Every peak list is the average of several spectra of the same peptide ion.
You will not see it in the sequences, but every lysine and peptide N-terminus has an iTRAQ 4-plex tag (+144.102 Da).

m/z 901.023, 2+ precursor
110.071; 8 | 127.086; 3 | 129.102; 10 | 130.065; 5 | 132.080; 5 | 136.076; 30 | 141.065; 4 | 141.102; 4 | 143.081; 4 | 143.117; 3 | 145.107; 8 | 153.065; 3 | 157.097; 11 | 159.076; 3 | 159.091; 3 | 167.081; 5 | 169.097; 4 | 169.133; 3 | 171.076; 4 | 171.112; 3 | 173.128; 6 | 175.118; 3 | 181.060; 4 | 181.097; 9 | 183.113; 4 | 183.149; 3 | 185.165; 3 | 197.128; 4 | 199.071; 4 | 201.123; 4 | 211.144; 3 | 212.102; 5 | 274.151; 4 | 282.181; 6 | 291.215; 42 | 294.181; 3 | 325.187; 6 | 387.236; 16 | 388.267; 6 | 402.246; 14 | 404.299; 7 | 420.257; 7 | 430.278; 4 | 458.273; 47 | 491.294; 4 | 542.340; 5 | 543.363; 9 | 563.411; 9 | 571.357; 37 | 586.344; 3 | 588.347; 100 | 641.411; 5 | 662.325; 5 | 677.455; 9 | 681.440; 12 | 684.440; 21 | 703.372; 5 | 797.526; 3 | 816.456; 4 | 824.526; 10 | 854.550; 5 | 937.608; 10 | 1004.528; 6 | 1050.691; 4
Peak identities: 141.10: internal PA-CO; 143.12: internal LG-CO; 145.11: tag ion; 169.10: internal PA; 171.11: internal LG; 274.15: b1; 291.22: y1; 387.24: b2; 402.25: y2-H2O; 420.26: y2; 430.28: a3; 458.27: b3; 491.29: y3; 543.36: a4; 571.36: b4; 588.35: y4; 684.44: b5; 703.37: y5; 797.53: b6; 816.46: y6; 854.55: b7; 1004.53: y8
Candidate sequences:
- ELAILLGMLDPAEK (confidence 99%)
Calculated mass: 1800.0310 Da
Intensity explained: 58%

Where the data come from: Organism: Plasmodium falciparum. Fragmented using HCD.